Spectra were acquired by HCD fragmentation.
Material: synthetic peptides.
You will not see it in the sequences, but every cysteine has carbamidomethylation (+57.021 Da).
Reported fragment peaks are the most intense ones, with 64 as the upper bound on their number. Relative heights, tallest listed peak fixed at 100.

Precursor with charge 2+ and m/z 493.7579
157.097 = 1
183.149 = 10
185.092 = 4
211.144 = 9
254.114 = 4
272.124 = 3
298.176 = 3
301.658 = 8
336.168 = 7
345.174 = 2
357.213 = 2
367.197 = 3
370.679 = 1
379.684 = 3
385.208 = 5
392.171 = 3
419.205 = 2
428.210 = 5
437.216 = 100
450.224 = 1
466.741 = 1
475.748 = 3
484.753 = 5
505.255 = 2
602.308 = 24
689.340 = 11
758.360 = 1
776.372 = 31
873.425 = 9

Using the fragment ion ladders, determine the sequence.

For precursor m/z 493.7579 and charge 2+: neutral mass 985.501 Da.

y-ion series, C-terminus onward, starting at 19.018 (water plus a proton):
y ion 392.171: +373.153 = an unresolved gap
y ion 505.255: +113.084 = L/I
y ion 602.308: +97.053 = P
y ion 689.340: +87.032 = S
y ion 776.372: +87.032 = S
y ion 873.425: +97.053 = P
Going from the last y ion to the whole peptide (MH+): 113.08 = L/I

The b series goes from the N-terminus, and its starting value is a proton (1.007):
b2 211.144: +210.137 = a gap (could be L/I + P, in either order)
b3 298.176: +87.032 = S
b4 385.208: +87.032 = S

From these steps alone: LPSSPL(373.153 Da). L is written for L/I.

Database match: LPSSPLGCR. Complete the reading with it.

- GC[+57.0215]R: calculated 373.153, observed 373.153
The whole peptide comes to 985.502 Da, against 985.501 measured.

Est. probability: 99%
Marked peaks:
157.097: internal PS-CO
183.149: a2
185.092: internal PS
211.144: b2
254.114: internal PSS-H2O
272.124: internal PSS
298.176: b3
301.658: y5(2+)
336.168: y6-H2O(2+)
345.174: y6(2+)
357.213: a4
367.197: b4-H2O
379.684: y7-H2O(2+)
385.208: b4
392.171: y3
428.210: y8-H2O(2+)
437.216: y8(2+)
484.753: precursor-H2O(2+)
505.255: y4
602.308: y5
689.340: y6
758.360: y7-H2O
776.372: y7
873.425: y8